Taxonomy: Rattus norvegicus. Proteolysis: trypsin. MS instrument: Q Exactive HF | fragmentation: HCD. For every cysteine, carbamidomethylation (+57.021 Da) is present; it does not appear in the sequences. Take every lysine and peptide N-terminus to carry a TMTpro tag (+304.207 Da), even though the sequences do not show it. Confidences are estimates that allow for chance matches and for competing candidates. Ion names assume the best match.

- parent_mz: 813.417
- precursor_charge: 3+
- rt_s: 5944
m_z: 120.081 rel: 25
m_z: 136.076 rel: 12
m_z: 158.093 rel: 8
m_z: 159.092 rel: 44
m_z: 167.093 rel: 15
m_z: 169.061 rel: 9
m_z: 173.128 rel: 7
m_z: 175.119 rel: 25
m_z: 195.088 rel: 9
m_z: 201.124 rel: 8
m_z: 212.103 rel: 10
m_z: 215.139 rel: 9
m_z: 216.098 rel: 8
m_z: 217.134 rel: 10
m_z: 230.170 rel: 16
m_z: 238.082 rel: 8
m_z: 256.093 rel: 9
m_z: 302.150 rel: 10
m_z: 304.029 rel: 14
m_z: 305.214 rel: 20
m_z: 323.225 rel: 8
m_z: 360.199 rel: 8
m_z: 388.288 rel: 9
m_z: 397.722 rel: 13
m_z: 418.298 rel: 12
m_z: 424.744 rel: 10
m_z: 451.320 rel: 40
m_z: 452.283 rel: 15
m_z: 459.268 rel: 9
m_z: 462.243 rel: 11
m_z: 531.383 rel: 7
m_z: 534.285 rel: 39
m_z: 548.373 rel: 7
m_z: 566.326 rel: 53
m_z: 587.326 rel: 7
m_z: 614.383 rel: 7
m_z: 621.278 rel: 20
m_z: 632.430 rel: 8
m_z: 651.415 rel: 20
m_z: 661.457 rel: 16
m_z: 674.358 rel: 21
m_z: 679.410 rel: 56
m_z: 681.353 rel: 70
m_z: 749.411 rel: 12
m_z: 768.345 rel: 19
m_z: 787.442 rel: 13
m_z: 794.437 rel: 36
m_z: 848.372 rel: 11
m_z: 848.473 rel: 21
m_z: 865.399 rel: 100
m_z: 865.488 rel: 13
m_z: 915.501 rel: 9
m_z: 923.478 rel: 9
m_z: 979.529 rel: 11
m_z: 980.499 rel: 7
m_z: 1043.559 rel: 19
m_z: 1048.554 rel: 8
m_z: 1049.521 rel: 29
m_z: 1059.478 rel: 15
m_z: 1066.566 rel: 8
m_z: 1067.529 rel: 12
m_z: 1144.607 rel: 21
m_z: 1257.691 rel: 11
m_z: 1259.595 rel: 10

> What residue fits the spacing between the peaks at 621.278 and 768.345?
The separation is 147.067, consistent with phenylalanine (F) at residue mass 147.068.

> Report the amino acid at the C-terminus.
Arginine, i.e. R.

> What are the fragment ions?
imm(F) 120.081
y1-17 158.093
imm(W) 159.092
int. GH-28 167.093
int. SL-28 173.128
y1 175.119
int. GH 195.088
int. SL 201.124
int. PFG 302.150
tag ion 305.214
b1 452.283
b2 566.326
y6 621.278
a3 651.415
b3 679.410
y7 768.345
y8-17 848.372
y8 865.399
b4 865.488
b6 979.529
b7-18 1048.554
y10 1059.478
b7 1066.566
y12 1259.595

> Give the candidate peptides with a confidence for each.
FNIWGGSLSLGHPFGATGCR
Reliability: 99%
Probable co-eluting peptide: GGDFLEGSIITGAQLSQVNAR, 3+, precursor 813.11. Ions: y3 360.199, y4 459.268, b3 534.285, y5 587.326, y6 674.358, b4 681.353, y7 787.442, b5 794.437, y8 915.501, b6 923.478, b7 980.499, y10 1043.559, b8 1067.529, y11 1144.607, y12 1257.691